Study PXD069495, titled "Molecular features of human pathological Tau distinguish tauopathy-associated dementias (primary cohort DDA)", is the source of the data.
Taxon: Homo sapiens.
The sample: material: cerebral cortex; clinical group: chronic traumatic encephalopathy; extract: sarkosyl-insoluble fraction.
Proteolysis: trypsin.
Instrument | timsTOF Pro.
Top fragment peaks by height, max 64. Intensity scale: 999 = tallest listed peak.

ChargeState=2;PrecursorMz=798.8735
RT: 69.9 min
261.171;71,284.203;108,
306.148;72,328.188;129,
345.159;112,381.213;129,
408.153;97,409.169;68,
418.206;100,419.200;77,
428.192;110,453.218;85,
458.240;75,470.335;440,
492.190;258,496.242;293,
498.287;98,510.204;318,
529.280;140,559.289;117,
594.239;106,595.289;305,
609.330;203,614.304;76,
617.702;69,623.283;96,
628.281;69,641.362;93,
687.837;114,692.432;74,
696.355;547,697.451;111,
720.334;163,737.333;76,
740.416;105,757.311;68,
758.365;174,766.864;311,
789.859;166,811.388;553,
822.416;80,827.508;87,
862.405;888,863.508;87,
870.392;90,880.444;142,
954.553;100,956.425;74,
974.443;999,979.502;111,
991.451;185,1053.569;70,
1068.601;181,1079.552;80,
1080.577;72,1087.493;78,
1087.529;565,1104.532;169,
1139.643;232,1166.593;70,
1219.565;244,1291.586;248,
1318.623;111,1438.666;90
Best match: TGFGM[Oxidation]IYDSLDYAK (prob. 0.99)
Error: +9.2 ppm
Matched intensity: 48%
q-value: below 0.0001
Organism: Homo sapiens
Measured neutral mass: 1595.732 Da
Termini: one end was not made by the enzyme
Ions assigned:
mz,ion
381.213,y3 +YAK
496.242,y4 +D
609.330,y5 +L
696.355,y6 +S
811.388,y7 +D
974.443,y8 +Y
1087.529,y9 +I
1291.586,y11 +GM[Oxidation]
1438.666,y12 +F
306.148,b3 +TGF
510.204,b5 +GM[Oxidation]
623.283,b6 +I
956.425,y8-H2O
345.159,b4-H2O
492.190,b5-H2O
559.289,b6-CH4SO
595.289,a6
766.864,prec-CH4SO^2+
789.859,prec-H2O^2+